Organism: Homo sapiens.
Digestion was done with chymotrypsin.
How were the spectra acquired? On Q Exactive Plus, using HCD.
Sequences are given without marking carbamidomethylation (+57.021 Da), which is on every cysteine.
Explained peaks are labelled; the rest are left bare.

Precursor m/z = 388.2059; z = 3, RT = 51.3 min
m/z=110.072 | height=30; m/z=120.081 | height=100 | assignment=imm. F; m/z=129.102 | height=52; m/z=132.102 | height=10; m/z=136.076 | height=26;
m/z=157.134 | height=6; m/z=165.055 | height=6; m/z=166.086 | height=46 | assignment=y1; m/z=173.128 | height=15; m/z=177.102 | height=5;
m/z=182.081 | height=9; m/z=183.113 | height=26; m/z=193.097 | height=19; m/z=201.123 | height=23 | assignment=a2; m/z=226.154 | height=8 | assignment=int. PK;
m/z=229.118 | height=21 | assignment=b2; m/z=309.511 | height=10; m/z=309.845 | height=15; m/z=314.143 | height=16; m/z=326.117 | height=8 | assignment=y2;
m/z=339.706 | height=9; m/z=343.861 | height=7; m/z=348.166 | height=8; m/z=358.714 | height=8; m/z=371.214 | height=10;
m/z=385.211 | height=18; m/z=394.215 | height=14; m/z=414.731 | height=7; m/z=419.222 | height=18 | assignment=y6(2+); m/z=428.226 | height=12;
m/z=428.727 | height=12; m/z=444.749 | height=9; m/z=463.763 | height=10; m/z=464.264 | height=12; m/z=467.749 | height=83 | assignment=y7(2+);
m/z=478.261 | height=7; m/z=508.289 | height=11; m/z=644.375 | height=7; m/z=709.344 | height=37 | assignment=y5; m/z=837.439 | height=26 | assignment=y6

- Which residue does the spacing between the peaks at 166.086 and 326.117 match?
  The two peaks differ by 160.031; this matches cysteine (C) with carbamidomethylation, residue mass 160.031.

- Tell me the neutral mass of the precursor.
  Mass (neutral) 1161.596 Da, computed as (m/z − 1.00728) × 3.

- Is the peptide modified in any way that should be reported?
  Modifications to report: none.

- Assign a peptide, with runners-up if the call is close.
  LDPKNRICF (0.99)

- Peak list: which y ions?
  y1, y2, y5, y6 and y7.

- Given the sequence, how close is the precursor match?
  Theoretical m/z 388.2061; mass error -0.5 ppm.

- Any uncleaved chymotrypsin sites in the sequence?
  1 missed: after L1.